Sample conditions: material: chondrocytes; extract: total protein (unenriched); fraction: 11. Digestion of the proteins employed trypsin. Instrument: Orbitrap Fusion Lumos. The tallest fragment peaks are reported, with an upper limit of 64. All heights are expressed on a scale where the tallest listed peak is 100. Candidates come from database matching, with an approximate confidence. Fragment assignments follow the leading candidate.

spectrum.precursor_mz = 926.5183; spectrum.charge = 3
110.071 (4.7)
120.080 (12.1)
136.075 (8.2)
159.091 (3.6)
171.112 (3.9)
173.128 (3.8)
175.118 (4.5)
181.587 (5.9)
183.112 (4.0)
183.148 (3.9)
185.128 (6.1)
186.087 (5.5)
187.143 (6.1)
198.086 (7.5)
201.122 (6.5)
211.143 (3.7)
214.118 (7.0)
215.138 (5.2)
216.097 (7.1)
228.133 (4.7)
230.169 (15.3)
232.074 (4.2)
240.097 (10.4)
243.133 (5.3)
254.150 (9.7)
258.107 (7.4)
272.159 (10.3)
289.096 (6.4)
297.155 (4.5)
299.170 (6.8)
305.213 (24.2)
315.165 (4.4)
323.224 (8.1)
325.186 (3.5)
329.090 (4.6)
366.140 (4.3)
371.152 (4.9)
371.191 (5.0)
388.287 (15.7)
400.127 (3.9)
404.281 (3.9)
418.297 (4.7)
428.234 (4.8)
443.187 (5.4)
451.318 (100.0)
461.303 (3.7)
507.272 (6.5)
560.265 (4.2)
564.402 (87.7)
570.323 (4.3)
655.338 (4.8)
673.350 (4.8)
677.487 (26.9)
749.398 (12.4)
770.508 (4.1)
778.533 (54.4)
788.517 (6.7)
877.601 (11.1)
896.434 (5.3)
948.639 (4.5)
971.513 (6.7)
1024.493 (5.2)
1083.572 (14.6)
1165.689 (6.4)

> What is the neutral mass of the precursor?
First m/z − 1.00728, then × 3: 2776.533 Da.

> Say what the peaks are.
451.318 = y1 | 564.402 = y2 | 778.533 = y4 | 677.487 = y3 | 305.213 = intact tag | 877.601 = y5 | 240.097 = EQ-H2O internal | 272.159 = SAL internal | 254.150 = SAL-H2O internal | 198.086 = NT-H2O internal | 258.107 = EQ internal | 216.097 = NT internal | 214.118 = b2 | 299.170 = LAN internal | 971.513 = b10 | 201.122 = IS internal | 289.096 = GC(cam)A internal | 1165.689 = y8 | 185.128 = AL internal | 187.143 = TL-CO internal | 186.087 = AN internal | 243.133 = LE internal | 215.138 = TL internal | 371.191 = LEQ internal | 673.350 = b7 | 655.338 = b7-H2O | 228.133 = NI internal | 297.155 = b3-H2O | 948.639 = y6 | 315.165 = b3 | 232.074 = C(cam)A internal | 560.265 = b6 | 183.112 = IS-H2O internal | 171.112 = AV internal | 173.128 = IS-CO internal

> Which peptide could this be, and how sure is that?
{"VNTSSALANISLALEQGC(cam)AVTLLK(tmtpro)": 0.99}

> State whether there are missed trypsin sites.
No site was missed.

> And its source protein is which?
Ras GTPase-activating-like protein IQGAP1 (Iqgap1, Q9JKF1), residues 303 to 326; number of other genes with the same peptide: 1.

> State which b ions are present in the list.
b2, b3, b6, b7 and b10.